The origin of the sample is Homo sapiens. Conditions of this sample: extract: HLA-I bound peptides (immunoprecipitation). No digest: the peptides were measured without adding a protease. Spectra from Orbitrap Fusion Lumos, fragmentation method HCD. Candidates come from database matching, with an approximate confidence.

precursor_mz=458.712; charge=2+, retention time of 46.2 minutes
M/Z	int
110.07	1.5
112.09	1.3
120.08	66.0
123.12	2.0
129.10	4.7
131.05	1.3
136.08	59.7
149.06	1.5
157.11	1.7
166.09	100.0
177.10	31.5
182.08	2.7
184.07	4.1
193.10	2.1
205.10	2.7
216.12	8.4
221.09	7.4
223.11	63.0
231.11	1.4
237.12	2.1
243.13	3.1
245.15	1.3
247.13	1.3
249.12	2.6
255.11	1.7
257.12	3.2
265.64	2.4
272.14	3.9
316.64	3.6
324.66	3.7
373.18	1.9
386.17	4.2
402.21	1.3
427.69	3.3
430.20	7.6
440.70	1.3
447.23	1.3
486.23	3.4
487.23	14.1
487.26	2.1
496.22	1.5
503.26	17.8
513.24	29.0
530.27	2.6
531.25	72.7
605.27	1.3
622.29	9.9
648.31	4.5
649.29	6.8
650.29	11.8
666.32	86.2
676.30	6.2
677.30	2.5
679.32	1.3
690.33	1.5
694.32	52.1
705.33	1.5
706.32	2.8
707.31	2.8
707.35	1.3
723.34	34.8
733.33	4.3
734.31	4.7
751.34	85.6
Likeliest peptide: RDTGTYGF
Reliability: confident, 99%
Theoretical neutral mass: 915.4086 Da
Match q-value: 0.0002
Neutral mass: 915.409 Da
Residues whose order the peaks leave open: R1-D2
Marked peaks:
112.09,imm. R-NH3
120.08,imm. F
136.08,imm. Y
166.09,y1
193.10,internal YG-CO
205.10,y2-H2O
221.09,internal YG
223.11,y2
255.11,b2-NH3
257.12,b5-H2O 2+
272.14,b2
373.18,b3
386.17,y3
402.21,a4
430.20,b4
503.26,a5
513.24,b5-H2O
531.25,b5
666.32,a6
676.30,b6-H2O
694.32,b6
723.34,a7
733.33,b7-H2O
734.31,b7-NH3
751.34,b7